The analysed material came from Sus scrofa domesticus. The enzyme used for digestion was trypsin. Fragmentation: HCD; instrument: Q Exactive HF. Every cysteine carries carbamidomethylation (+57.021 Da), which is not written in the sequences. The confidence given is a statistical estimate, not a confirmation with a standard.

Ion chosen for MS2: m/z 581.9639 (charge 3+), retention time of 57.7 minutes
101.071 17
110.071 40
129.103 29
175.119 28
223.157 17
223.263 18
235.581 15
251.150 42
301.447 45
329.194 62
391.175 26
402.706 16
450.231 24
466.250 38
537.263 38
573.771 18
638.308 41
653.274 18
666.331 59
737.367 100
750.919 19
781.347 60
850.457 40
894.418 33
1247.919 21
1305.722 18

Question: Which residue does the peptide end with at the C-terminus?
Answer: Arginine (R)

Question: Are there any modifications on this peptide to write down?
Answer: None to report.

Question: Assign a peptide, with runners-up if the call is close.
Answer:
- LHSEGEQLLAAEHPGR (0.99)

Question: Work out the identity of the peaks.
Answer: Imm-Q 101.071, Imm-H 110.071, y1+ 175.119, a2+ 223.157, b2+ 251.150, y3+ 329.194, b7++ 391.175, y4+ 466.250, y6+ 666.331, y7+ 737.367, b7+ 781.347, y8+ 850.457, b8+ 894.418

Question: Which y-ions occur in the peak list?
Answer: y1, y3, y4, y6, y7 and y8.

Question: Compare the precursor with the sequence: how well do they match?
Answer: Error -0.1 ppm vs. calculated m/z 581.9639.